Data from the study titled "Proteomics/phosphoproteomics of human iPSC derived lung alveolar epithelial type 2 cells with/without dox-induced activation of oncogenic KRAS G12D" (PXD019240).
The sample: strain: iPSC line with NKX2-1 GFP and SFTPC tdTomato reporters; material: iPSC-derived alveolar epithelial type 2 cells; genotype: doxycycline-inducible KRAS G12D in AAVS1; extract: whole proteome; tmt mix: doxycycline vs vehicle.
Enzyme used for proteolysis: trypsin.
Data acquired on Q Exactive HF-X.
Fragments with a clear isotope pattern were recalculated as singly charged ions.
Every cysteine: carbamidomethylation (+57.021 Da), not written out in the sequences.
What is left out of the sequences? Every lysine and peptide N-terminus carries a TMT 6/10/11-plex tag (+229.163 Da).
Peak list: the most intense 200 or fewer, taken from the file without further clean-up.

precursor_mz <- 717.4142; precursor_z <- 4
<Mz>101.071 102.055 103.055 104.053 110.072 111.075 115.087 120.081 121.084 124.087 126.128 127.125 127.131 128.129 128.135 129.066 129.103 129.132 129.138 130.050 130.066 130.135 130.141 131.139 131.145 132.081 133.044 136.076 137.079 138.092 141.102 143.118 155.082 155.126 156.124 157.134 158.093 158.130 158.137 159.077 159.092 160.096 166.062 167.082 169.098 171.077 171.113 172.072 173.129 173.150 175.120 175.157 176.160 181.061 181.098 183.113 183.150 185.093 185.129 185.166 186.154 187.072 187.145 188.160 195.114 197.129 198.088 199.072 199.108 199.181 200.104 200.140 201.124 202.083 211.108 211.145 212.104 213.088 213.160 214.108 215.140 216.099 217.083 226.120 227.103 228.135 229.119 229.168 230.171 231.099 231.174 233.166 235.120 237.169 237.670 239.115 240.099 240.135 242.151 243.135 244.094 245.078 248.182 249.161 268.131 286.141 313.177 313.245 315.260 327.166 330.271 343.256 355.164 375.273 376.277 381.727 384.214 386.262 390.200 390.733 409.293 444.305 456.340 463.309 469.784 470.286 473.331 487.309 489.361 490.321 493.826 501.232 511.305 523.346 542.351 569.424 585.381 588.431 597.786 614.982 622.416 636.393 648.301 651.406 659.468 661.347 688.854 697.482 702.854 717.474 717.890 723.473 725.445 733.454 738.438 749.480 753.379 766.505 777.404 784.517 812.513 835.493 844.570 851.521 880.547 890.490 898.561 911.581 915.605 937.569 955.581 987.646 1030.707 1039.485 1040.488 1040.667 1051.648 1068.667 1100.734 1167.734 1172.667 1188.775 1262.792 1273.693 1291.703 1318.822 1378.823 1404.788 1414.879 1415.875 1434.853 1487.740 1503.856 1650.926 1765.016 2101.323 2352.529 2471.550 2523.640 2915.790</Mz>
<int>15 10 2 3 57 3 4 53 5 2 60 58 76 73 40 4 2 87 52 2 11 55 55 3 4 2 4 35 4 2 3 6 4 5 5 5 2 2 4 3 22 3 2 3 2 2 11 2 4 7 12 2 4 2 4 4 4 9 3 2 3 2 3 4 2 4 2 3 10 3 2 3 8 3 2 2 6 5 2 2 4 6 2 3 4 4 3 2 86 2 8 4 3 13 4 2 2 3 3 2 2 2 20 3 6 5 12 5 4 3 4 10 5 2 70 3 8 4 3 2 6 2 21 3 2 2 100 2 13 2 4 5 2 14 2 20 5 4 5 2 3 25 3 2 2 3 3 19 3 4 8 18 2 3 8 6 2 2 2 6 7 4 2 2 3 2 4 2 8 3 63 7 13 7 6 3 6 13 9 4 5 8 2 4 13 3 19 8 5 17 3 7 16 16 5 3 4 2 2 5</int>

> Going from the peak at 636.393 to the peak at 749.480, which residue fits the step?
Gap of 113.087 observed, consistent with residue mass 113.084 for leucine or isoleucine (L/I).

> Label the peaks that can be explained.
y1 +K 376.277 | y2 +P 473.331 | y2++ 237.169 | y3 +Y 636.393 | y4 +L 749.480 | b1 +L 343.256 | b2 +I 456.340 | b3 +I 569.424 | b4 +Q 697.482 | b5 +S 784.517 | b6 +N 898.561 | b7 +G 955.581 | b8 +L 1068.667 | b9 +V 1167.734 | b5-H2O 766.505 | b6-H2O 880.547 | b7-H2O 937.569 | b8-NH3 1051.648 | a1 315.260 | a8 1040.667 | int GL-CO 143.118 | int GL 171.113 | int NG 172.072 | int VT-CO 173.129 | int TP-H2O 181.098 | int VT-H2O 183.113 | int LV-CO 185.166 | int QS-H2O 198.088 | int TP 199.108 | int VT 201.124 | int SN 202.083 | int LV 213.160 | int QS 216.099 | int IQ 242.151 | int PTS-H2O 268.131 | int PTS 286.141 | int PTSSQ 501.232 | int PTSSQF 648.301 | imm Q 101.071 | imm F 120.081 | imm Y 136.076 | tag ion 230.171 | reporter ion 126.128 | reporter ion 127.125 | reporter ion 127.131 | reporter ion 128.129 | reporter ion 128.135 | reporter ion 129.132 | reporter ion 129.138 | reporter ion 130.135 | reporter ion 130.141 | reporter ion 131.139 | reporter ion 131.145 | imm F isotope 121.084 | imm Y isotope 137.079 | tag ion isotope 231.174 | y2++ isotope 237.670

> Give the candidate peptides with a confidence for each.
LIIQSNGLVTTTPTSSQFLYPK
ID confidence: firm, 99%
Could also be: none

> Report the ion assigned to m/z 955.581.
The signal at m/z 955.581 is annotated b7: the first 7 residues (LIIQSNG), charge 1+.